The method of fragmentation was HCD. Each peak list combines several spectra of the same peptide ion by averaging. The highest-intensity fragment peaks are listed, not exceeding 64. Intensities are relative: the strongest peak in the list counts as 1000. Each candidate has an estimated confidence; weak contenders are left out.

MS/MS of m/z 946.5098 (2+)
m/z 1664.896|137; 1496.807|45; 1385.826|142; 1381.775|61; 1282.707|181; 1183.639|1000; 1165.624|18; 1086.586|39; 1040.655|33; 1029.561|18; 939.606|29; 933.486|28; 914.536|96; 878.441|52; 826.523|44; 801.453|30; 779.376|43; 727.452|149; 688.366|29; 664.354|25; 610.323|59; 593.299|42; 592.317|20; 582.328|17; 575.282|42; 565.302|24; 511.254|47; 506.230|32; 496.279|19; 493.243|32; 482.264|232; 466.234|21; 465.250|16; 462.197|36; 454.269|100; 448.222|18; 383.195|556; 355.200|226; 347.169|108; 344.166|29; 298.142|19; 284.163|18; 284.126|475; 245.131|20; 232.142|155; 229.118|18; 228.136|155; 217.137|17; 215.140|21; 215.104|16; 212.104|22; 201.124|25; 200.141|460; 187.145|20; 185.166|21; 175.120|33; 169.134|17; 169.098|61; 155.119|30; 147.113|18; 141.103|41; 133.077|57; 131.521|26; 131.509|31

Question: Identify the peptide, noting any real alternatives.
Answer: (cam)-GLPADVVPGDILLLDDGR (99%)

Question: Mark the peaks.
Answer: 141.10 -> int(PA-CO); 169.10 -> int(PA); 175.12 -> y1; 200.14 -> a2; 201.12 -> int(DI-CO); 215.10 -> int(DV); 228.14 -> b2; 229.12 -> int(DI); 232.14 -> y2; 284.13 -> int(PAD); 347.17 -> y3; 383.20 -> int(PADV); 462.20 -> y4; 482.26 -> int(PADVV); 493.24 -> b5-H2O; 496.28 -> int(PGDIL); 511.25 -> b5; 575.28 -> y5; 582.33 -> a6; 592.32 -> y11(2+); 610.32 -> b6; 688.37 -> y6; 801.45 -> y7; 914.54 -> y8; 1029.56 -> y9; 1086.59 -> y10; 1165.62 -> y11-H2O; 1183.64 -> y11; 1282.71 -> y12; 1381.78 -> y13; 1496.81 -> y14; 1664.90 -> y16

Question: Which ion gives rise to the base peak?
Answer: The signal at m/z 1183.639 corresponds to y11, namely the last 11 residues (PGDILLLDDGR), charge 1+.